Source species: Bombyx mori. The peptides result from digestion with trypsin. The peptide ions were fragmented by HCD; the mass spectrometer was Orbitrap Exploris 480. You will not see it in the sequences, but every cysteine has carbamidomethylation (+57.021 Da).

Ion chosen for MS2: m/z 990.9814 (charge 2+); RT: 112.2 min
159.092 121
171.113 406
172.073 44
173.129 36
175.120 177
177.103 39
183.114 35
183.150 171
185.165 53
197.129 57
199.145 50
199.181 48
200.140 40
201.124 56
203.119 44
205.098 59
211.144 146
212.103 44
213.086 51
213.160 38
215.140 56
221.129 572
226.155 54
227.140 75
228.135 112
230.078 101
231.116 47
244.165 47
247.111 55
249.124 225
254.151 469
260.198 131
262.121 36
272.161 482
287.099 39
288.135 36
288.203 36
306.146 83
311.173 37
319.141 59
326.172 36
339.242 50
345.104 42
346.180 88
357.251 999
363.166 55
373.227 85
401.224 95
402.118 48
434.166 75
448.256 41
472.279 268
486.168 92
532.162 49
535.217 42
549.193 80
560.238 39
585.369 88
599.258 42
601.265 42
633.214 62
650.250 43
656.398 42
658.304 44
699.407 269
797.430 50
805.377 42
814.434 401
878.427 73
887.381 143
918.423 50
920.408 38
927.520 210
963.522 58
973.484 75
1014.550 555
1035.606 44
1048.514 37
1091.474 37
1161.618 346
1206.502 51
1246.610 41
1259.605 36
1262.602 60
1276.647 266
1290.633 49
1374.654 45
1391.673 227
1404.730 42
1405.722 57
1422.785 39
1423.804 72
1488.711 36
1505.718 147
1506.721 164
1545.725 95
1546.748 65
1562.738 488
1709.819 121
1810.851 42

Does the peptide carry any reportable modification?
No modification to report.

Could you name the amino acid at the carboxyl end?
K (lysine).

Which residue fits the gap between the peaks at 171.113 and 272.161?
A gap of 101.048 fits threonine (T), residue mass 101.048.

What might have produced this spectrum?
1. GITFGNDDFSIDNLDPLK | secure, 99%

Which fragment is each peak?
260.198 (y2) | 357.251 (y3) | 472.279 (y4) | 585.369 (y5) | 699.407 (y6) | 814.434 (y7) | 927.520 (y8) | 1014.550 (y9) | 1161.618 (y10) | 1276.647 (y11) | 1391.673 (y12) | 1505.718 (y13) | 1562.738 (y14) | 1709.819 (y15) | 1810.851 (y16) | 171.113 (b2) | 272.161 (b3) | 339.242 (y3-H2O) | 1374.654 (y12-NH3) | 1545.725 (y14-NH3) | 254.151 (b3-H2O) | 401.224 (b4-H2O) | 244.165 (a3) | 172.073 (GN internal) | 173.129 (SI-CO internal) | 177.103 (FG-CO internal) | 183.114 (SI-H2O internal) | 183.150 (PL-CO internal) | 197.129 (IT-H2O internal) | 200.140 (NL-CO internal) | 201.124 (SI internal) | 205.098 (FG internal) | 211.144 (PL internal) | 213.086 (DP internal) | 215.140 (IT internal) | 221.129 (TF-CO internal) | 228.135 (NL internal) | 230.078 (ND internal) | 231.116 (TF-H2O internal) | 249.124 (TF internal) | 287.099 (GND internal) | 288.135 (TFG-H2O internal) | 306.146 (TFG internal) | 319.141 (FGN internal) | 326.172 (LDP internal) | 345.104 (NDD internal) | 434.166 (FGND internal) | 1506.721 (y13 isotope)

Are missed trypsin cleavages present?
The peptide contains none.